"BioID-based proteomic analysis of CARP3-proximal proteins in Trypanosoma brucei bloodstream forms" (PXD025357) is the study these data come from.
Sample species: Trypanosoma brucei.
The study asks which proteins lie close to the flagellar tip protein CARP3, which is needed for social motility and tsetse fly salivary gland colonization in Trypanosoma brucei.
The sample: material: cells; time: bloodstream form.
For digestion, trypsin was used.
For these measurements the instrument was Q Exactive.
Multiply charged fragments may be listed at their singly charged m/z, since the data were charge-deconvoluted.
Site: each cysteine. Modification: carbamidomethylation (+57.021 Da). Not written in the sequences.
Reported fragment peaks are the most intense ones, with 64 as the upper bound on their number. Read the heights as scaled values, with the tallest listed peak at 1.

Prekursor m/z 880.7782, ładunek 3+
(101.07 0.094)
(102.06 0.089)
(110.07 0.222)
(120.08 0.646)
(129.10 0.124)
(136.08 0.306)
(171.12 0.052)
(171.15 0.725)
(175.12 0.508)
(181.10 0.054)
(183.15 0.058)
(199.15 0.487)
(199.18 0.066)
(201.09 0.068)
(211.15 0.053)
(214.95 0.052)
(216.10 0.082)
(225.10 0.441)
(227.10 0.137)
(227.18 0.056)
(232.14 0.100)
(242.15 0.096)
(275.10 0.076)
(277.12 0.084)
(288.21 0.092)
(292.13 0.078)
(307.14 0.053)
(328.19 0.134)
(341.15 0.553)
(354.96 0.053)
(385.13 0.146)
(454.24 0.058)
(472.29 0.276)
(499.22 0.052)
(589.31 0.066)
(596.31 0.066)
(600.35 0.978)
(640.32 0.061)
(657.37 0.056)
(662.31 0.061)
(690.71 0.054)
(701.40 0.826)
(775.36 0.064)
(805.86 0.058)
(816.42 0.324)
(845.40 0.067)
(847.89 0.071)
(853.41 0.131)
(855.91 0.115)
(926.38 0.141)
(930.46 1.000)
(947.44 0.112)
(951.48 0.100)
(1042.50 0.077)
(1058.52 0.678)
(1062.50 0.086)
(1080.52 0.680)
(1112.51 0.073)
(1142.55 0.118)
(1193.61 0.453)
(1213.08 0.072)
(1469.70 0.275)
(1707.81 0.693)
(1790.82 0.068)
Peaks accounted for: 930.46 [y8]; 600.35 [y5]; 701.40 [y6]; 171.15 [a2]; 1080.52 [b10]; 1058.52 [y9]; 120.08 [imm F]; 175.12 [y1]; 199.15 [b2]; 1193.61 [b11]; 816.42 [y7]; 1469.70 [b13]; 110.07 [imm H]; 328.19 [b3]; 951.48 [b9]; 242.15 [internal LQ]; 101.07 [imm Q]; 288.21 [y2]; 102.06 [imm E]; 1062.50 [b10-18]; 277.12 [internal FE]; 216.10 [internal NT]; 1213.08 [y21-17^2+]; 201.09 [internal EA]; 596.31 [b6-18]
Best hit: VVEANTVHTEIFELQNDTPNTLR
Confidence in the match: high
PTMs: none
Theoretical neutral mass: 2639.3191 Da
Precursor mass error: -2.4 ppm
Share of listed intensity explained: 64%
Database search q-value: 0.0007
Organism: Trypanosoma brucei
Residues whose order the peaks leave open: A4-T9, F12-E13, P19-T21